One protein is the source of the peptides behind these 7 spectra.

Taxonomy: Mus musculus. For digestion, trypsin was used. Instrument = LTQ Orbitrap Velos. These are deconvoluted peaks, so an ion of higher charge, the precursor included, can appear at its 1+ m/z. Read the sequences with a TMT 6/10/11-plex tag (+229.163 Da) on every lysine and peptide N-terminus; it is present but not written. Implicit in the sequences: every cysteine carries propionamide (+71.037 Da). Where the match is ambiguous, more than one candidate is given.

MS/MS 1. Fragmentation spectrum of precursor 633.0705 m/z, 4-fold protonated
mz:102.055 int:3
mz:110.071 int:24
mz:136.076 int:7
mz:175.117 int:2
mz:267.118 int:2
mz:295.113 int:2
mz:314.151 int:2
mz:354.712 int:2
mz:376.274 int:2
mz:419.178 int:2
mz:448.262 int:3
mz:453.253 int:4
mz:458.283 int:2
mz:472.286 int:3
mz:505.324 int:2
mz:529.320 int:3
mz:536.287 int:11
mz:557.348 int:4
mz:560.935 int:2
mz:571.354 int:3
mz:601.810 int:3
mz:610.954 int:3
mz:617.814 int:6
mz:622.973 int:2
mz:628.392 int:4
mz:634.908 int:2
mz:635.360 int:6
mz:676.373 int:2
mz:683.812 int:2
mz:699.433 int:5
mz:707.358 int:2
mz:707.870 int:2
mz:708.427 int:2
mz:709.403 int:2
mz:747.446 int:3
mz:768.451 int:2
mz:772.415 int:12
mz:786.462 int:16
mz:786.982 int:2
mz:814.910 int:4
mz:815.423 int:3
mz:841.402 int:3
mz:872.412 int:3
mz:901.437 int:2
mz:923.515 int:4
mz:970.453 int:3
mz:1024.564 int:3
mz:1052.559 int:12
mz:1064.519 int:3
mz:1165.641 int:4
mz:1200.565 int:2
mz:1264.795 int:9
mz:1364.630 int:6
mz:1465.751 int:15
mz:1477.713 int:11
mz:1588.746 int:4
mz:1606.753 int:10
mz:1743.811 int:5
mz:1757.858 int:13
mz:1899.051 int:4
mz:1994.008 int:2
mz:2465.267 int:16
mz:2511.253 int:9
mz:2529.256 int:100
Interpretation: EVVAASHELGQDYEHVTM[+15.9949]LR
P(correct): 0.99
Peak annotations:
mz:102.055 int:3 imm E
mz:110.071 int:24 imm H
mz:136.076 int:7 imm Y
mz:175.117 int:2 y1
mz:267.118 int:2 ?
mz:295.113 int:2 ?
mz:314.151 int:2 ?
mz:354.712 int:2 ?
mz:376.274 int:2 ?
mz:419.178 int:2 ?
mz:448.262 int:3 ?
mz:453.253 int:4 b7-H2O(2+)
mz:458.283 int:2 b2
mz:472.286 int:3 y4-CH4SO
mz:505.324 int:2 ?
mz:529.320 int:3 ?
mz:536.287 int:11 y4
mz:557.348 int:4 b3
mz:560.935 int:2 ?
mz:571.354 int:3 y5-CH4SO
mz:601.810 int:3 ?
mz:610.954 int:3 y15(3+)
mz:617.814 int:6 ?
mz:622.973 int:2 ?
mz:628.392 int:4 b4
mz:634.908 int:2 ?
mz:635.360 int:6 y5
mz:676.373 int:2 ?
mz:683.812 int:2 ?
mz:699.433 int:5 b5
mz:707.358 int:2 ?
mz:707.870 int:2 ?
mz:708.427 int:2 ?
mz:709.403 int:2 ?
mz:747.446 int:3 ?
mz:768.451 int:2 b6-H2O
mz:772.415 int:12 y6
mz:786.462 int:16 b6
mz:786.982 int:2 ?
mz:814.910 int:4 b13(2+)
mz:815.423 int:3 ?
mz:841.402 int:3 ?
mz:872.412 int:3 y14(2+)
mz:901.437 int:2 ?
mz:923.515 int:4 b7
mz:970.453 int:3 ?
mz:1024.564 int:3 a8
mz:1052.559 int:12 b8
mz:1064.519 int:3 y8
mz:1165.641 int:4 b9
mz:1200.565 int:2 ?
mz:1264.795 int:9 ?
mz:1364.630 int:6 y11
mz:1465.751 int:15 b12
mz:1477.713 int:11 y12
mz:1588.746 int:4 y13-H2O
mz:1606.753 int:10 y13
mz:1743.811 int:5 y14
mz:1757.858 int:13 b14
mz:1899.051 int:4 ?
mz:1994.008 int:2 b16
mz:2465.267 int:16 ?
mz:2511.253 int:9 ?
mz:2529.256 int:100 prec

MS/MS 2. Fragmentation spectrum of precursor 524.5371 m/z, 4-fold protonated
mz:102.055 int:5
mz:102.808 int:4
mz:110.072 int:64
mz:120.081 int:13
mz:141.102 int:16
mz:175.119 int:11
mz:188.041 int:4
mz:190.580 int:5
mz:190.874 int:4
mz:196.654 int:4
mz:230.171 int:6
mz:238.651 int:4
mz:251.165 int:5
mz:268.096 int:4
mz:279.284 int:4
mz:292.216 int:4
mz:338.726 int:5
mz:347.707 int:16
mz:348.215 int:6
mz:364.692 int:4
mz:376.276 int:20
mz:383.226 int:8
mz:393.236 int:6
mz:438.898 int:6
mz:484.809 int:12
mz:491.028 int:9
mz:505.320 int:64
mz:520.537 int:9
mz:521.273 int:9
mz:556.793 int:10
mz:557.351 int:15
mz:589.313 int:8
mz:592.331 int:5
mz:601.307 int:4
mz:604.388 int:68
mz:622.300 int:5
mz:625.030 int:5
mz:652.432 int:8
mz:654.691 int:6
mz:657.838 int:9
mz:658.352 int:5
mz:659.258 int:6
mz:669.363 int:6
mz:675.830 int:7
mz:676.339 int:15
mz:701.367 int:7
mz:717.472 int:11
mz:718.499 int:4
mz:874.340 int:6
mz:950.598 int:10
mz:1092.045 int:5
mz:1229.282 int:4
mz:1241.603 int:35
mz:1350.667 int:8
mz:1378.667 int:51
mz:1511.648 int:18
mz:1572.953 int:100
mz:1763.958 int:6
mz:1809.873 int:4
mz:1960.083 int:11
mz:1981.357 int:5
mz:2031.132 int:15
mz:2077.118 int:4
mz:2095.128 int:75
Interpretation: VLDHAM[+15.9949]EAEHLVEK
P(correct): 0.99
Peak annotations:
mz:102.055 int:5 imm E
mz:102.808 int:4 ?
mz:110.072 int:64 imm H
mz:120.081 int:13 ?
mz:141.102 int:16 ?
mz:175.119 int:11 ?
mz:188.041 int:4 ?
mz:190.580 int:5 ?
mz:190.874 int:4 ?
mz:196.654 int:4 ?
mz:230.171 int:6 cleaved tag
mz:238.651 int:4 ?
mz:251.165 int:5 ?
mz:268.096 int:4 ?
mz:279.284 int:4 ?
mz:292.216 int:4 ?
mz:338.726 int:5 ?
mz:347.707 int:16 b4(2+)
mz:348.215 int:6 ?
mz:364.692 int:4 ?
mz:376.276 int:20 y1
mz:383.226 int:8 b5(2+)
mz:393.236 int:6 ?
mz:438.898 int:6 ?
mz:484.809 int:12 ?
mz:491.028 int:9 ?
mz:505.320 int:64 y2
mz:520.537 int:9 ?
mz:521.273 int:9 ?
mz:556.793 int:10 ?
mz:557.351 int:15 b3
mz:589.313 int:8 ?
mz:592.331 int:5 y8(2+)
mz:601.307 int:4 ?
mz:604.388 int:68 y3
mz:622.300 int:5 ?
mz:625.030 int:5 ?
mz:652.432 int:8 ?
mz:654.691 int:6 ?
mz:657.838 int:9 ?
mz:658.352 int:5 ?
mz:659.258 int:6 ?
mz:669.363 int:6 y10-CH4SO(2+)
mz:675.830 int:7 ?
mz:676.339 int:15 ?
mz:701.367 int:7 y10(2+)
mz:717.472 int:11 y4
mz:718.499 int:4 ?
mz:874.340 int:6 ?
mz:950.598 int:10 ?
mz:1092.045 int:5 ?
mz:1229.282 int:4 ?
mz:1241.603 int:35 b9
mz:1350.667 int:8 a10
mz:1378.667 int:51 b10
mz:1511.648 int:18 ?
mz:1572.953 int:100 ?
mz:1763.958 int:6 ?
mz:1809.873 int:4 ?
mz:1960.083 int:11 ?
mz:1981.357 int:5 ?
mz:2031.132 int:15 ?
mz:2077.118 int:4 ?
mz:2095.128 int:75 prec

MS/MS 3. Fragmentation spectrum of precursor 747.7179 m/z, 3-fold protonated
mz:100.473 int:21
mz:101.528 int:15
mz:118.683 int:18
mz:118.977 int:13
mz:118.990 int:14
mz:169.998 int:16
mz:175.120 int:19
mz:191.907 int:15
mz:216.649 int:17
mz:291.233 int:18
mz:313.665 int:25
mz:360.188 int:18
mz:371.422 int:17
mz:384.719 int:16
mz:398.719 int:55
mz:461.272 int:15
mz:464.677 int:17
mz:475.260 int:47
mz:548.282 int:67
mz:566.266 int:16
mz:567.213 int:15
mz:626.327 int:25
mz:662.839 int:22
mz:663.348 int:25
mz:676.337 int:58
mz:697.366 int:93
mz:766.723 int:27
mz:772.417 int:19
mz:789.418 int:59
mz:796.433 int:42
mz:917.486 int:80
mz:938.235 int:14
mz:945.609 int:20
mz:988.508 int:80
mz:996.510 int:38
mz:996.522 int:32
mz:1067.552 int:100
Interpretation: HMQAVAEAWAQLQGSSAAR
P(correct): 0.99
Peak annotations:
mz:100.473 int:21 ?
mz:101.528 int:15 ?
mz:118.683 int:18 ?
mz:118.977 int:13 ?
mz:118.990 int:14 ?
mz:169.998 int:16 ?
mz:175.120 int:19 y1
mz:191.907 int:15 ?
mz:216.649 int:17 ?
mz:291.233 int:18 ?
mz:313.665 int:25 b3(2+)
mz:360.188 int:18 ?
mz:371.422 int:17 ?
mz:384.719 int:16 ?
mz:398.719 int:55 b5(2+)
mz:461.272 int:15 ?
mz:464.677 int:17 ?
mz:475.260 int:47 ?
mz:548.282 int:67 y6
mz:566.266 int:16 ?
mz:567.213 int:15 ?
mz:626.327 int:25 b3
mz:662.839 int:22 b10(2+)
mz:663.348 int:25 ?
mz:676.337 int:58 y7
mz:697.366 int:93 b4
mz:766.723 int:27 ?
mz:772.417 int:19 ?
mz:789.418 int:59 y8
mz:796.433 int:42 b5
mz:917.486 int:80 y9
mz:938.235 int:14 ?
mz:945.609 int:20 ?
mz:988.508 int:80 y10
mz:996.510 int:38 b7
mz:996.522 int:32 ?
mz:1067.552 int:100 b8

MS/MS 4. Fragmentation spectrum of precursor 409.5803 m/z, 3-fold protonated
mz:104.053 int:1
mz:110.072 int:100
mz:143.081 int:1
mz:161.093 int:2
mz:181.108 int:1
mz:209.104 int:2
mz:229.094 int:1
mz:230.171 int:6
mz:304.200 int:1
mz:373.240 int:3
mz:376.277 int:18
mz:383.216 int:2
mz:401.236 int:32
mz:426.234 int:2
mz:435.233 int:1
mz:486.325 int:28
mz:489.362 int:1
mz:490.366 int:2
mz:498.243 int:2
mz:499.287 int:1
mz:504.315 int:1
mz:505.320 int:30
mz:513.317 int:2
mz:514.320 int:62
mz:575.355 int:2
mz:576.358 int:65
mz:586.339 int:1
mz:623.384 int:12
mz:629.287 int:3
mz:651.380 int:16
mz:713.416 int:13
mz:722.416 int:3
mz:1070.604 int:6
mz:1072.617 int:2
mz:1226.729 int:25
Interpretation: GNIHAEK
P(correct): 0.99
Peak annotations:
mz:104.053 int:1 ?
mz:110.072 int:100 imm H
mz:143.081 int:1 ?
mz:161.093 int:2 ?
mz:181.108 int:1 internal HA-CO
mz:209.104 int:2 internal HA
mz:229.094 int:1 ?
mz:230.171 int:6 cleaved tag
mz:304.200 int:1 ?
mz:373.240 int:3 a2
mz:376.277 int:18 y1
mz:383.216 int:2 ?
mz:401.236 int:32 b2
mz:426.234 int:2 b6(2+)
mz:435.233 int:1 ?
mz:486.325 int:28 a3
mz:489.362 int:1 ?
mz:490.366 int:2 ?
mz:498.243 int:2 ?
mz:499.287 int:1 ?
mz:504.315 int:1 ?
mz:505.320 int:30 y2
mz:513.317 int:2 ?
mz:514.320 int:62 b3
mz:575.355 int:2 ?
mz:576.358 int:65 y3
mz:586.339 int:1 ?
mz:623.384 int:12 a4
mz:629.287 int:3 ?
mz:651.380 int:16 b4
mz:713.416 int:13 y4
mz:722.416 int:3 b5
mz:1070.604 int:6 ?
mz:1072.617 int:2 ?
mz:1226.729 int:25 prec

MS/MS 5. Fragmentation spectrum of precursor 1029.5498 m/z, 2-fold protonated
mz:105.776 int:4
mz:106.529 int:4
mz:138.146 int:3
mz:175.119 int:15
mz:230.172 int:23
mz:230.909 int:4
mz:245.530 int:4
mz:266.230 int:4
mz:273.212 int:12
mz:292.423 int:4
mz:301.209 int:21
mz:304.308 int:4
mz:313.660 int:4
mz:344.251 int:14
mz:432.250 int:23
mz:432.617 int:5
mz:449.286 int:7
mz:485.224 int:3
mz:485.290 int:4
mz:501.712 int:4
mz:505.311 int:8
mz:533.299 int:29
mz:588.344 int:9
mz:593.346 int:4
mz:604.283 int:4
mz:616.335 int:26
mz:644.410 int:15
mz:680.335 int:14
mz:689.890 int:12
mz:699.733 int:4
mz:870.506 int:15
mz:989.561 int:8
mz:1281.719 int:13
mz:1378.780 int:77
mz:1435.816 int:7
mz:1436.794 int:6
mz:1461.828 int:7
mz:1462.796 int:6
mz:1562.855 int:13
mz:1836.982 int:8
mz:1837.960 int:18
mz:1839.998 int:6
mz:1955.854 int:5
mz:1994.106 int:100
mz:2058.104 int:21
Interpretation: AMTM[+15.9949]PPVSQPEGSIVLR
P(correct): 0.99
Peak annotations:
mz:105.776 int:4 ?
mz:106.529 int:4 ?
mz:138.146 int:3 ?
mz:175.119 int:15 y1
mz:230.172 int:23 cleaved tag
mz:230.909 int:4 ?
mz:245.530 int:4 ?
mz:266.230 int:4 ?
mz:273.212 int:12 a1
mz:292.423 int:4 ?
mz:301.209 int:21 b1
mz:304.308 int:4 ?
mz:313.660 int:4 ?
mz:344.251 int:14 ?
mz:432.250 int:23 b2
mz:432.617 int:5 ?
mz:449.286 int:7 ?
mz:485.224 int:3 ?
mz:485.290 int:4 ?
mz:501.712 int:4 ?
mz:505.311 int:8 ?
mz:533.299 int:29 b3
mz:588.344 int:9 ?
mz:593.346 int:4 ?
mz:604.283 int:4 ?
mz:616.335 int:26 b4-CH4SO
mz:644.410 int:15 y6
mz:680.335 int:14 b4
mz:689.890 int:12 y13(2+)
mz:699.733 int:4 ?
mz:870.506 int:15 y8
mz:989.561 int:8 ?
mz:1281.719 int:13 y12
mz:1378.780 int:77 y13
mz:1435.816 int:7 ?
mz:1436.794 int:6 ?
mz:1461.828 int:7 ?
mz:1462.796 int:6 ?
mz:1562.855 int:13 y15-CH4SO
mz:1836.982 int:8 ?
mz:1837.960 int:18 ?
mz:1839.998 int:6 ?
mz:1955.854 int:5 ?
mz:1994.106 int:100 ?
mz:2058.104 int:21 prec

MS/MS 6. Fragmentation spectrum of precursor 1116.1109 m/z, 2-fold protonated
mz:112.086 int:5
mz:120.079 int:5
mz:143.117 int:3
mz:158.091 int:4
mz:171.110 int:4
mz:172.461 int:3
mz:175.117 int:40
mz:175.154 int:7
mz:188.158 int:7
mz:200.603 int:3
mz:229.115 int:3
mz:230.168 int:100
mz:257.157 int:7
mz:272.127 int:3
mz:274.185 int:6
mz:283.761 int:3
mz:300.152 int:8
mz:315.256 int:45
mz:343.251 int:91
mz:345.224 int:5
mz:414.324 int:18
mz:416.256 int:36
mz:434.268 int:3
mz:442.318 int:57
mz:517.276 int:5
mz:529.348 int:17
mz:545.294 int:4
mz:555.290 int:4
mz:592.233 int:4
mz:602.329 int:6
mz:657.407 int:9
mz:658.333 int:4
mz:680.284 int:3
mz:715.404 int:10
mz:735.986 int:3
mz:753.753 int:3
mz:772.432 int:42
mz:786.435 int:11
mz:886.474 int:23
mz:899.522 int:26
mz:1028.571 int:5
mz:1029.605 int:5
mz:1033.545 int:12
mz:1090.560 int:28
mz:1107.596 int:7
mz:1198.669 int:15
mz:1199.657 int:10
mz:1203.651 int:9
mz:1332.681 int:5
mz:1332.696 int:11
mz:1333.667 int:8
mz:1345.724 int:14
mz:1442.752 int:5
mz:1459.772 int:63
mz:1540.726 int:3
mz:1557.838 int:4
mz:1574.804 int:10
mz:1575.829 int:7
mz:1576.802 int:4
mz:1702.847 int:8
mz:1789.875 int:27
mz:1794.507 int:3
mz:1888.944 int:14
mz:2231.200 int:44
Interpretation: LVSQDNFGLELAAVEAAVR
P(correct): 0.99
Peak annotations:
mz:112.086 int:5 imm R-NH3
mz:120.079 int:5 imm F
mz:143.117 int:3 internal GL-CO
mz:158.091 int:4 y1-NH3
mz:171.110 int:4 internal GL
mz:172.461 int:3 ?
mz:175.117 int:40 y1
mz:175.154 int:7 ?
mz:188.158 int:7 ?
mz:200.603 int:3 ?
mz:229.115 int:3 internal VE
mz:230.168 int:100 cleaved tag
mz:257.157 int:7 y2-NH3
mz:272.127 int:3 ?
mz:274.185 int:6 y2
mz:283.761 int:3 ?
mz:300.152 int:8 internal GLE
mz:315.256 int:45 a1
mz:343.251 int:91 b1
mz:345.224 int:5 y3
mz:414.324 int:18 a2
mz:416.256 int:36 y4
mz:434.268 int:3 ?
mz:442.318 int:57 b2
mz:517.276 int:5 ?
mz:529.348 int:17 b3
mz:545.294 int:4 y5
mz:555.290 int:4 ?
mz:592.233 int:4 ?
mz:602.329 int:6 ?
mz:657.407 int:9 b4
mz:658.333 int:4 ?
mz:680.284 int:3 ?
mz:715.404 int:10 y7
mz:735.986 int:3 ?
mz:753.753 int:3 ?
mz:772.432 int:42 b5
mz:786.435 int:11 y8
mz:886.474 int:23 b6
mz:899.522 int:26 y9
mz:1028.571 int:5 y10
mz:1029.605 int:5 ?
mz:1033.545 int:12 b7
mz:1090.560 int:28 b8
mz:1107.596 int:7 prec-NH3(2+)
mz:1198.669 int:15 y12
mz:1199.657 int:10 ?
mz:1203.651 int:9 b9
mz:1332.681 int:5 ?
mz:1332.696 int:11 b10
mz:1333.667 int:8 ?
mz:1345.724 int:14 y13
mz:1442.752 int:5 y14-NH3
mz:1459.772 int:63 y14
mz:1540.726 int:3 ?
mz:1557.838 int:4 ?
mz:1574.804 int:10 y15
mz:1575.829 int:7 ?
mz:1576.802 int:4 ?
mz:1702.847 int:8 y16
mz:1789.875 int:27 y17
mz:1794.507 int:3 ?
mz:1888.944 int:14 y18
mz:2231.200 int:44 prec

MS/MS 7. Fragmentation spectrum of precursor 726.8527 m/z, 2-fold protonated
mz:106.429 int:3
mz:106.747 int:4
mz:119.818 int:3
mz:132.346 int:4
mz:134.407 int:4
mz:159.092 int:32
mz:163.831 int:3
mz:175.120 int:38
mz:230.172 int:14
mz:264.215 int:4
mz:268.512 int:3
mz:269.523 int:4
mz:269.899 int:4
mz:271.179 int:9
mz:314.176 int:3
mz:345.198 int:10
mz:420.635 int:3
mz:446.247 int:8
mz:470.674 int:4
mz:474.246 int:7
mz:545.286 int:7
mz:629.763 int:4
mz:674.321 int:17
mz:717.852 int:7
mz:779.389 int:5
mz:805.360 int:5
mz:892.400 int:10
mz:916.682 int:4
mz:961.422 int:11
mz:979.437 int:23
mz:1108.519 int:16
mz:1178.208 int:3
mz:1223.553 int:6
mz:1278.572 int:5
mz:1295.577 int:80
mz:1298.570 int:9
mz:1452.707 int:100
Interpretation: DEAEMSSWLR
P(correct): 0.99
Peak annotations:
mz:106.429 int:3 ?
mz:106.747 int:4 ?
mz:119.818 int:3 ?
mz:132.346 int:4 ?
mz:134.407 int:4 ?
mz:159.092 int:32 imm W
mz:163.831 int:3 ?
mz:175.120 int:38 y1
mz:230.172 int:14 cleaved tag
mz:264.215 int:4 ?
mz:268.512 int:3 ?
mz:269.523 int:4 ?
mz:269.899 int:4 ?
mz:271.179 int:9 y2-NH3
mz:314.176 int:3 ?
mz:345.198 int:10 b1
mz:420.635 int:3 ?
mz:446.247 int:8 a2
mz:470.674 int:4 ?
mz:474.246 int:7 b2
mz:545.286 int:7 b3
mz:629.763 int:4 ?
mz:674.321 int:17 b4
mz:717.852 int:7 prec-H2O(2+)
mz:779.389 int:5 y6
mz:805.360 int:5 b5
mz:892.400 int:10 b6
mz:916.682 int:4 ?
mz:961.422 int:11 b7-H2O
mz:979.437 int:23 b7
mz:1108.519 int:16 y9
mz:1178.208 int:3 ?
mz:1223.553 int:6 ?
mz:1278.572 int:5 b9
mz:1295.577 int:80 ?
mz:1298.570 int:9 ?
mz:1452.707 int:100 prec

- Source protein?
  Spectrin beta chain (Sptbn2, Q68FG2).